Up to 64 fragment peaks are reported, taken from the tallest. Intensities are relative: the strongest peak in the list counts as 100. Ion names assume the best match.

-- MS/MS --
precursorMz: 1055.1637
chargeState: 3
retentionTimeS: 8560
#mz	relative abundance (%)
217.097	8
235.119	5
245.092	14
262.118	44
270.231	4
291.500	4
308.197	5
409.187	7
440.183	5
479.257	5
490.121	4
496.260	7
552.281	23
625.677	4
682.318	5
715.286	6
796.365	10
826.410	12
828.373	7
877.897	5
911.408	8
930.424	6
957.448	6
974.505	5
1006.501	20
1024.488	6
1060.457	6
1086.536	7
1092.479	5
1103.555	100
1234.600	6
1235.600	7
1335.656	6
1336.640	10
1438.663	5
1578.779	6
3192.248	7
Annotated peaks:
y4 496.260
y6 682.318
y7 796.365
y9 1006.501
y10 1103.555
y10^2 552.281
y11 1234.600
b2 262.118
b3 409.187
y10-NH3 1086.536
b2-NH3 245.092
internal-PH 235.119
internal-PPI 308.197
internal-PPING 479.257
internal-PHGYME 715.286
y11 iso1 1235.600
Best hit: FNFSQTYIPHGYMELTMPPINGEFAMK
Confidence: fairly confident
Other contenders: n/a
Modified residues: none; Elemental formula: C146H211N33O40S3; Error: +1.2 ppm; Share of listed intensity explained: 68%; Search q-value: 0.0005; Source protein: Kynurenine 3-monooxygenase (KMO, A0A671TTI4); Location: 176-202; Species: Sparus aurata; Neutral mass: 3162.469 Da

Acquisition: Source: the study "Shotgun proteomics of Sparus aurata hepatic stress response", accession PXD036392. Species sampled: Sparus aurata. Proteolytic enzyme: trypsin. The mass spectrometer was Q Exactive.